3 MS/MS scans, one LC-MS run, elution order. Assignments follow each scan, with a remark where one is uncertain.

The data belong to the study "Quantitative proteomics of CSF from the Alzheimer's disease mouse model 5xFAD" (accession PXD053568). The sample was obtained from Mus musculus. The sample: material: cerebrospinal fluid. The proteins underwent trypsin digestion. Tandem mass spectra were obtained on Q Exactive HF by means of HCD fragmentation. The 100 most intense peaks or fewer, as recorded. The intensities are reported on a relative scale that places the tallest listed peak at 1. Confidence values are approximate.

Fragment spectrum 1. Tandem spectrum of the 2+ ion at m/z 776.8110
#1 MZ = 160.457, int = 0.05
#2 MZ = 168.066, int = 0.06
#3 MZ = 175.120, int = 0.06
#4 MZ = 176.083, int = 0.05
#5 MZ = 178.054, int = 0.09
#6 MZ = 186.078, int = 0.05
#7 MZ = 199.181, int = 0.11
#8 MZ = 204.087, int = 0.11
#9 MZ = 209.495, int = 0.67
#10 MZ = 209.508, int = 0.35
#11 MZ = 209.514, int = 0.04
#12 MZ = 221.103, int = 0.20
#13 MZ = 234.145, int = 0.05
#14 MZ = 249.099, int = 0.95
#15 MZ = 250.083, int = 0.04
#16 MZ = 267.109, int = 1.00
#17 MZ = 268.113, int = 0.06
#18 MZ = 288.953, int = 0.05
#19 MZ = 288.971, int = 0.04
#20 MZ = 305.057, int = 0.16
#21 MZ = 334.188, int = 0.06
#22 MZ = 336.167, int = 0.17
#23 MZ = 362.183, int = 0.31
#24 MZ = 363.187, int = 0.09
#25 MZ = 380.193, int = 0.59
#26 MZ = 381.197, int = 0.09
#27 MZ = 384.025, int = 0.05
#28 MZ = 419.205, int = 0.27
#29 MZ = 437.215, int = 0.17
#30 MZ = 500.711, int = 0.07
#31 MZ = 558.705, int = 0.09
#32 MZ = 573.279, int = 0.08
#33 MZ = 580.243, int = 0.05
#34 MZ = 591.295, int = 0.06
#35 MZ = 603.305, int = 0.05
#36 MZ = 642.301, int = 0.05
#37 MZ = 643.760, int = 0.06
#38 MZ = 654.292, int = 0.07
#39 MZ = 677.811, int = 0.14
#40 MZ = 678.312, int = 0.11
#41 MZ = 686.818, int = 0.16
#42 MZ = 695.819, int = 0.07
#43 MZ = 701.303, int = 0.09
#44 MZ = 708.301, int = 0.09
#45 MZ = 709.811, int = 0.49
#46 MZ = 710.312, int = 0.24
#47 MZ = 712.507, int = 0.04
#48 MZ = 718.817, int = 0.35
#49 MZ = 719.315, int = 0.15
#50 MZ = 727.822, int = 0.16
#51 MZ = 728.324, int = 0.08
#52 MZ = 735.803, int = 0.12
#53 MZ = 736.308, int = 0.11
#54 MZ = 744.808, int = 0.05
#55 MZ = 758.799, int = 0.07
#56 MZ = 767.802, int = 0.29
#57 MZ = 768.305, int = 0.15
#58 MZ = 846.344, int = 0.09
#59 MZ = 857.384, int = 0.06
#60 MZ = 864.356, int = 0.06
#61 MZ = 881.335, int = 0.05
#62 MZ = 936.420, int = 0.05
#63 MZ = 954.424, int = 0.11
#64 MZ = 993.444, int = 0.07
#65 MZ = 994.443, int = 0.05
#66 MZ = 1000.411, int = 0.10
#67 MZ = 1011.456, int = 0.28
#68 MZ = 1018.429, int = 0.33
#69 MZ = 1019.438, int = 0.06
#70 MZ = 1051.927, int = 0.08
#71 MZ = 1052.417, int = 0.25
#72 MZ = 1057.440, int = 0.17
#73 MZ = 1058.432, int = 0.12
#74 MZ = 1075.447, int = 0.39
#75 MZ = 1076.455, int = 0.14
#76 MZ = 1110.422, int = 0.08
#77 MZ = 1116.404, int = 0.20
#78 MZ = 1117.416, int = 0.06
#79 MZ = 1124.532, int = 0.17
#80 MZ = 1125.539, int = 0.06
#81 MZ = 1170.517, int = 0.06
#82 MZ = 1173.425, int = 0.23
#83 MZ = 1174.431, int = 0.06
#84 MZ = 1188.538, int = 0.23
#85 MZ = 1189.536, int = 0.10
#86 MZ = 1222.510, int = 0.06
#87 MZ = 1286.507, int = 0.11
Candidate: EHLGPGS(ph)SQEM(ox)ER
Match confidence: fair, 65%
Competing matches: EHLGPGSS(ph)QEM(ox)ER (speculative, 30%)
Precursor neutral mass: 1551.607 Da
Explained peaks for the first candidate:
- y1, 175.120
- y4, 580.243
- y5, 708.301
- y9, 1116.404
- y9²⁺, 558.705
- y10, 1173.425
- y11, 1286.507
- y11²⁺, 643.760
- b2, 267.109
- b3, 380.193
- b4, 437.215
- b6, 591.295
- y7-H3PO4, 864.356
- y9-H3PO4, 1018.429
- y10-H3PO4, 1075.447
- y11-H3PO4, 1188.538
- y11-CH4SO, 1222.510
- b2-H2O, 249.099
- b3-H2O, 362.183
- b4-H2O, 419.205
- b6-H2O, 573.279
- precursor-H3PO4²⁺, 727.822
- precursor-CH4SO²⁺, 744.808
- precursor-H2O²⁺, 767.802
- b2 13C, 268.113
- b3-H2O 13C, 363.187
- b3 13C, 381.197
- precursor-H3PO4²⁺ 13C, 728.324
- precursor-H2O²⁺ 13C, 768.305
- y9-H3PO4 13C, 1019.438
- y10-H3PO4 13C, 1076.455
- y9 13C, 1117.416
- y10 13C, 1174.431
- y11-H3PO4 13C, 1189.536

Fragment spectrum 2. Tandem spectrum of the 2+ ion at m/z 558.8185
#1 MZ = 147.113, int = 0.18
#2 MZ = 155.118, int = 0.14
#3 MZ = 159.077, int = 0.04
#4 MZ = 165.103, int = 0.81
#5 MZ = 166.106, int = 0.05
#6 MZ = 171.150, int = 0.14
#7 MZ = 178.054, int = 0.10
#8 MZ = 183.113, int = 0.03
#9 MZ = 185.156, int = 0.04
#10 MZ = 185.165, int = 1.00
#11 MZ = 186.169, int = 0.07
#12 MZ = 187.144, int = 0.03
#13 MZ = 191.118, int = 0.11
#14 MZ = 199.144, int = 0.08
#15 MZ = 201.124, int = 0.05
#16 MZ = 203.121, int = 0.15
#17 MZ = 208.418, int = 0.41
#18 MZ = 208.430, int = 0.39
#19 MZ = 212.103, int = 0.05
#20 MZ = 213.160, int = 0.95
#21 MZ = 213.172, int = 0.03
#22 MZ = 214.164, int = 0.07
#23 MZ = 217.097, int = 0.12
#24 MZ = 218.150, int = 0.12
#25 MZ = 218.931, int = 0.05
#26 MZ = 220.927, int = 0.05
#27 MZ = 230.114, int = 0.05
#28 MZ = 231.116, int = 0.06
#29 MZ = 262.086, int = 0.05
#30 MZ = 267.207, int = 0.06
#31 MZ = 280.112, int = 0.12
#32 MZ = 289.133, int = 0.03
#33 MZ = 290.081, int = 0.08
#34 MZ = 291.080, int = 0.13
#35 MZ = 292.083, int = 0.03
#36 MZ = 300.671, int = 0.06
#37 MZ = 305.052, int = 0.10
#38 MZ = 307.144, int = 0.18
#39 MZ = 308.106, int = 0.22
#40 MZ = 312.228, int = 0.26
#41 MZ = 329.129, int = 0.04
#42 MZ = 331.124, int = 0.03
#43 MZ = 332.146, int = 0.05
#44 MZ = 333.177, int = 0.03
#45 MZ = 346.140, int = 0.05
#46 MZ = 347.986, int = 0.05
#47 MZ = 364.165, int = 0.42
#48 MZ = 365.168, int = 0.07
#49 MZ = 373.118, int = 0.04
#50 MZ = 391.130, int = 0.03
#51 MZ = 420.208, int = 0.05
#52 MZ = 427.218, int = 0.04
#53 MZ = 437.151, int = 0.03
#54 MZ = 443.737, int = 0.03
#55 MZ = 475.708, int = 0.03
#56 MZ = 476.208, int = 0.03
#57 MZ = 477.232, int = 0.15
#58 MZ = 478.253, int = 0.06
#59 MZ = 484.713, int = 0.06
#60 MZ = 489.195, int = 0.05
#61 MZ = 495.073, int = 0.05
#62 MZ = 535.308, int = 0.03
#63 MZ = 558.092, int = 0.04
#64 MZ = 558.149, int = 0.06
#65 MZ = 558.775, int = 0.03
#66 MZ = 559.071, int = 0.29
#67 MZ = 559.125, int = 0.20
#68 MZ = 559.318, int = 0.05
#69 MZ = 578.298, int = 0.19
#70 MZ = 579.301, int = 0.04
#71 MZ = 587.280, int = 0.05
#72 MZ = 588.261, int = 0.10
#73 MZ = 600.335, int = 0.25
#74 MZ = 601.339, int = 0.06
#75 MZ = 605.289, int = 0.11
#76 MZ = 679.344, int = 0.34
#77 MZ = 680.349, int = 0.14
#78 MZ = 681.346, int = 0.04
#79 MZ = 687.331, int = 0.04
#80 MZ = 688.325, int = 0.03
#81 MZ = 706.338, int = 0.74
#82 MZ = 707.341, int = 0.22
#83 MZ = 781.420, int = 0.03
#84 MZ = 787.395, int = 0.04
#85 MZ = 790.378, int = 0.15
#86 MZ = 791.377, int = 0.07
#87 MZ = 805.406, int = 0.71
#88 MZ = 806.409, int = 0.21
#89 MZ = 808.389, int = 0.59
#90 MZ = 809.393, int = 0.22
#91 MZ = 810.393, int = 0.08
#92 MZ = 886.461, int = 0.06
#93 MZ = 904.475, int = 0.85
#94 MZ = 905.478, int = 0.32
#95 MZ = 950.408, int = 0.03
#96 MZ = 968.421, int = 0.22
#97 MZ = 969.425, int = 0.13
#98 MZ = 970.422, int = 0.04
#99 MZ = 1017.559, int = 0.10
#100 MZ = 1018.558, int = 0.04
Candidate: VLVVTQGSN(deam)AK
Match confidence: firm, 98%
PTMs: deamidation on N9; Precursor neutral mass: 1115.622 Da; Order taken from the database: none
Explained peaks:
- y1, 147.113
- y2, 218.150
- y3, 333.177
- y4, 420.208
- y5, 477.232
- y6, 605.289
- y7, 706.338
- y8, 805.406
- y9, 904.475
- y10, 1017.559
- b2, 213.160
- b3, 312.228
- y2-NH3, 201.124
- y5-H2O²⁺, 230.114
- y6-H2O, 587.280
- y6-NH3, 588.261
- y7-H2O, 688.325
- y8-H2O, 787.395
- y9-H2O, 886.461
- y9-H2O²⁺, 443.737
- a2, 185.165
- internal VV-CO, 171.150
- internal VV, 199.144
- internal GSN(deam)A, 331.124
- a2 13C, 186.169
- b2 13C, 214.164
- y7 13C, 707.341
- y8 13C, 806.409
- y9 13C, 905.478
- y10 13C, 1018.558

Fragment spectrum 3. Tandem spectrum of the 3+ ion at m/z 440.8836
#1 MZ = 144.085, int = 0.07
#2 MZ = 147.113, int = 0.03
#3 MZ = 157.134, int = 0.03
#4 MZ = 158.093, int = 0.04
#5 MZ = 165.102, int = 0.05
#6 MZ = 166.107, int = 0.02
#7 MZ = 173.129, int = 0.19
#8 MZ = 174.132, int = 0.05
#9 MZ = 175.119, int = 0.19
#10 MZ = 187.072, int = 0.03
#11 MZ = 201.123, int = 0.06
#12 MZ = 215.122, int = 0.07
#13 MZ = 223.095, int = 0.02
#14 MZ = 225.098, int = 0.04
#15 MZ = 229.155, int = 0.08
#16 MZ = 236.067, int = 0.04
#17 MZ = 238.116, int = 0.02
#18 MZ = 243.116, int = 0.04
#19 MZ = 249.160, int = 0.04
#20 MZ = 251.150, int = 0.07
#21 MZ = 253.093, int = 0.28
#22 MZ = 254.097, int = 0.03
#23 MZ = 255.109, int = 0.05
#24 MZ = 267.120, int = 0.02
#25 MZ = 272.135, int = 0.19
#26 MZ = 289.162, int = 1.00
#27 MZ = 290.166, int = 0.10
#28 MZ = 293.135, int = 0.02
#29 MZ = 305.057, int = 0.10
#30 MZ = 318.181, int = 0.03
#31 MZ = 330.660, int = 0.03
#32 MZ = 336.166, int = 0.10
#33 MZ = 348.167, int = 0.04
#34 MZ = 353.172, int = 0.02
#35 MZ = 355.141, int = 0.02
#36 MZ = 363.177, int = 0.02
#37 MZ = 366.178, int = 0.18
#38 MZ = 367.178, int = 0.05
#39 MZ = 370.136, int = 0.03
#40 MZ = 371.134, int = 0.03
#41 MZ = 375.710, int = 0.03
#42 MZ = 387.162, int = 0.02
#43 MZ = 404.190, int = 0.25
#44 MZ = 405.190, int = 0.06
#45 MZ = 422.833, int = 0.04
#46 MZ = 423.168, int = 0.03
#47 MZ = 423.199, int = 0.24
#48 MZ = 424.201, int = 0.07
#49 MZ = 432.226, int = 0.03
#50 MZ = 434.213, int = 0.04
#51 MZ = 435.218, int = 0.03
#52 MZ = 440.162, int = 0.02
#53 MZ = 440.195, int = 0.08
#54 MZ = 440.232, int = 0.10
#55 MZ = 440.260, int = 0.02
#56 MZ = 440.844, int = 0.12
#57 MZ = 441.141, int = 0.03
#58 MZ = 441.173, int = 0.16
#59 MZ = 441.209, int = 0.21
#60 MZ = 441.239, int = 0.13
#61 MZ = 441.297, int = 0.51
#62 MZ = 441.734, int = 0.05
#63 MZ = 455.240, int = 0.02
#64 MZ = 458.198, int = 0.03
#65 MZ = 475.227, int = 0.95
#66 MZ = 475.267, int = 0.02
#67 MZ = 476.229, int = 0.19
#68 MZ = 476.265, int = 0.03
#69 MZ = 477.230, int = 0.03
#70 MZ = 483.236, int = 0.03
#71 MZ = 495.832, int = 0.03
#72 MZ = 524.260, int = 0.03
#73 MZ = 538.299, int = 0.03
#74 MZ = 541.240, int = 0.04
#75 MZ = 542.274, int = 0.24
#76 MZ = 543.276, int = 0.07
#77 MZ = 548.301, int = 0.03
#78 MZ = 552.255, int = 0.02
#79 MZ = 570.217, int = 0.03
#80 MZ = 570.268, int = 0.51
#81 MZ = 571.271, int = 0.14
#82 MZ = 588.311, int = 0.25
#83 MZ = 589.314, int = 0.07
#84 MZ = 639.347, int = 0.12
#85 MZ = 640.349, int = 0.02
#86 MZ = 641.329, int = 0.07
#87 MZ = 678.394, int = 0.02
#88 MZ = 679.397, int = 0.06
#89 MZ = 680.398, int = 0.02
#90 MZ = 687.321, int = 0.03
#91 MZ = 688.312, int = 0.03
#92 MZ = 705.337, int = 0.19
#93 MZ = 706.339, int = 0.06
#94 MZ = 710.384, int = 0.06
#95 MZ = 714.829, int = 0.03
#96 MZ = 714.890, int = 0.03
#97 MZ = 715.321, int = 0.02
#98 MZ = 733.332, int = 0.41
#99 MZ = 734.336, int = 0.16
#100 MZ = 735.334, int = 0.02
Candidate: DHLGFYIANS(fo)R
Match confidence: good, 85%
PTMs: formylation on S10; Precursor neutral mass: 1319.629 Da; Order taken from the database: D1-H2, N9-S10
Explained peaks:
- y1, 175.119
- y3, 404.190
- y4, 475.227
- y4²⁺, 238.116
- y5, 588.311
- b2, 253.093
- b3, 366.178
- b4, 423.199
- b5, 570.268
- b6, 733.332
- y1-NH3, 158.093
- y2-H2O, 272.135
- y3-NH3, 387.162
- y4-NH3, 458.198
- b3-H2O, 348.167
- b5-H2O, 552.255
- b6-H2O, 715.321
- a2, 225.098
- a5, 542.274
- a6, 705.337
- internal HL, 251.150
- internal LGF, 318.181
- internal HLGF, 455.240
- b2 13C, 254.097
- b3 13C, 367.178
- y3 13C, 405.190
- b4 13C, 424.201
- y4 13C, 476.229
- y4 13C2, 477.230
- a5 13C, 543.276
- b5 13C, 571.271
- y5 13C, 589.314
- a6 13C, 706.339
- b6 13C, 734.336
- b6 13C2, 735.334